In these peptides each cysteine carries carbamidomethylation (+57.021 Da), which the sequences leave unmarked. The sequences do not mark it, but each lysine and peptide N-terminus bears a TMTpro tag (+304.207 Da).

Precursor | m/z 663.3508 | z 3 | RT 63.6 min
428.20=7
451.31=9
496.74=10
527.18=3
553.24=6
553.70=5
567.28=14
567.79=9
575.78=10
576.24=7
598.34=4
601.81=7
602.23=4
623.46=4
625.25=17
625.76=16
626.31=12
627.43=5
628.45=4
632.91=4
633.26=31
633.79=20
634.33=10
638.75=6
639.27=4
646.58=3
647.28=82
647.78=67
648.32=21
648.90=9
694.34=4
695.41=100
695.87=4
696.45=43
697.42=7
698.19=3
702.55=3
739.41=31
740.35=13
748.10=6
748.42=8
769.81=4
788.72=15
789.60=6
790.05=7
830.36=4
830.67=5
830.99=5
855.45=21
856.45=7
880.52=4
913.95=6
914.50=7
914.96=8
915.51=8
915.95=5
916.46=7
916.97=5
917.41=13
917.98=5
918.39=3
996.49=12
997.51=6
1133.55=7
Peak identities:
451.31,y1 +K
695.41,y3 +PF
855.45,y4 +C
496.74,y5++ +H
625.25,y7++ +PC
739.41,b4
996.49,b6 +PC
1133.55,b7 +H
567.28,b7++
647.28,b8++ +C
695.87,b9++ +P
740.35,b4 M+1
856.45,y4 M+1
997.51,b6 M+1
Match: TYGLPCHCPFK
Conf.: firm
Formula: C78[13C]14H140N18[15N]4O22S2 | Error: +0.0 ppm | Matched intensity: 41% | Cleavages seen: 6 of 10 | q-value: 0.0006 | Observed mass: 1987.031 Da | Order taken from the database: T1-L4, P5-C6

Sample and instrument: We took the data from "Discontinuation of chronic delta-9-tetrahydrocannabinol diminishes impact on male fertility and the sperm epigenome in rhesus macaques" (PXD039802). Sample from Macaca mulatta. Experimental condition: run type: fraction series; material: seminal fluid; mixed conditions: pre-THC, moderate THC, heavy THC and post-discontinuation samples plus pooled reference. Proteins were digested with trypsin. Mass spectrometer used: Orbitrap Fusion. Expect fragment mass errors of up to 0.5 m/z.